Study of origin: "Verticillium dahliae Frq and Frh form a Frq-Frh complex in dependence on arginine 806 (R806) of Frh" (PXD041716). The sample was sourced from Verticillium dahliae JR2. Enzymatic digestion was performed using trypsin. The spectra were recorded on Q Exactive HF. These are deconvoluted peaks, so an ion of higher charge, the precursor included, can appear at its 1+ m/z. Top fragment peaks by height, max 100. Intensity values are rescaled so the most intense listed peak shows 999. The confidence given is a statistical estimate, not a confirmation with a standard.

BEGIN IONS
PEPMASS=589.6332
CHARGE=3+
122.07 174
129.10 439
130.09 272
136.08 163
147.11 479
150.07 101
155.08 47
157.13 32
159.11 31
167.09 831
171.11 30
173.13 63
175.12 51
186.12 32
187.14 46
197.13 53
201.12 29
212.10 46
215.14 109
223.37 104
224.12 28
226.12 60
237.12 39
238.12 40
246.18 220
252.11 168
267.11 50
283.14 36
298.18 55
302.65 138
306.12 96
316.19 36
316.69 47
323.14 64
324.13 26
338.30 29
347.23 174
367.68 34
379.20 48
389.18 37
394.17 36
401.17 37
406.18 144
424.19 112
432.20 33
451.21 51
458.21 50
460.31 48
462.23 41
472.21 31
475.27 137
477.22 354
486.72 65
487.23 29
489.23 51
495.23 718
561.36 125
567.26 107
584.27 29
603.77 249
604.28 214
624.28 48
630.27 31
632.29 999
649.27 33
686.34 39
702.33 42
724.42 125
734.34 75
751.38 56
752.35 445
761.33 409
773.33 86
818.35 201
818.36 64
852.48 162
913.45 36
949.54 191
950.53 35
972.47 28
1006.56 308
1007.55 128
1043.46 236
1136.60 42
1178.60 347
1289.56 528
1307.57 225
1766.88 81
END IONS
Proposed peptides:
* [Carbamidomethyl]-HGATAHEGPGAYTITVK: 70%
Observed mass: 1765.878 Da
Marked peaks:
ion	m/z
y1	147.11
y2	246.18
y3	347.23
y4	460.31
y5	561.36
y6	724.42
y8	852.48
y9	949.54
y9^2+	475.27
y10	1006.56
b2	252.11
b3	323.14
b4	424.19
b5	495.23
b6	632.29
b7	761.33
b8	818.35
b9^2+	458.21
b10^2+	486.72
b11	1043.46
b12^2+	603.77
b13	1307.57
y1-H2O	129.10
y1-NH3	130.09
b4-H2O	406.18
b5-H2O	477.22
b13-H2O	1289.56
b15-H2O^2+	752.35
a1	167.09
a2	224.12
prec	1766.88
internal GP	155.08
internal TV-CO	173.13
internal TI-CO	187.14
internal TI-H2O	197.13
internal TV	201.12
internal GPG	212.10
internal TI	215.14
internal PGA	226.12
internal HE	267.11
internal GPGA	283.14
internal HEG-H2O	306.12
internal HEG	324.13
imm Y	136.08